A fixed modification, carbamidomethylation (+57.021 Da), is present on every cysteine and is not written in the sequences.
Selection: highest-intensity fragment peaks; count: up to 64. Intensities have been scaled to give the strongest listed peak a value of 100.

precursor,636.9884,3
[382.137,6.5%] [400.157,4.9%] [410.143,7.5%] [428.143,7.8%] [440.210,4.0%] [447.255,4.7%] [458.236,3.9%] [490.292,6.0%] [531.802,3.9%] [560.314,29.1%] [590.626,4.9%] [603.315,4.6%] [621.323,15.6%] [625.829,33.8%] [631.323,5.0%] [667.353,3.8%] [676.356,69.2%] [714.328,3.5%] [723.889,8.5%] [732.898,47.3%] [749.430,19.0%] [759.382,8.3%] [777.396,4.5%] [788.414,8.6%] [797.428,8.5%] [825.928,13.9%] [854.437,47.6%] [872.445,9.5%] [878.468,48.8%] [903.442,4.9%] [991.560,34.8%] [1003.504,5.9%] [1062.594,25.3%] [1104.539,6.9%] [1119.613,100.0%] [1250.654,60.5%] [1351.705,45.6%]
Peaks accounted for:
ion	m/z
b(5)-NH3	428.143
y(4)	490.292
y(9)++	531.802
y(10)++	560.314
y(5)-H2O	603.315
y(5)	621.323
y(11)++	625.829
precursor-NH3+++	631.323
y(12)-H2O++	667.353
y(12)++	676.356
y(13)-H2O++	723.889
y(13)++	732.898
y(6)	749.430
y(14)-H2O++	788.414
y(14)++	797.428
y(15)++	825.928
y(16)++	854.437
y(7)	878.468
y(8)	991.560
y(9)	1062.594
y(10)	1119.613
y(11)	1250.654
y(12)	1351.705
Best match: SNGGELTMGAIEKMELTK (near certain)
PTMs: none; Precursor mass error: +5.3 ppm; Matched intensity: 89%; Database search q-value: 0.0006; Measured neutral mass: 1907.943 Da

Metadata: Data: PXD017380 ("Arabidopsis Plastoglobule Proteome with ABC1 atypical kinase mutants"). Species: Arabidopsis thaliana. The sample: strain: Col-0; time: 2.5 weeks growth; medium: soil, 16 hour photoperiod. Protein digestion was performed with trypsin. Mass spectrometer used: Q Exactive.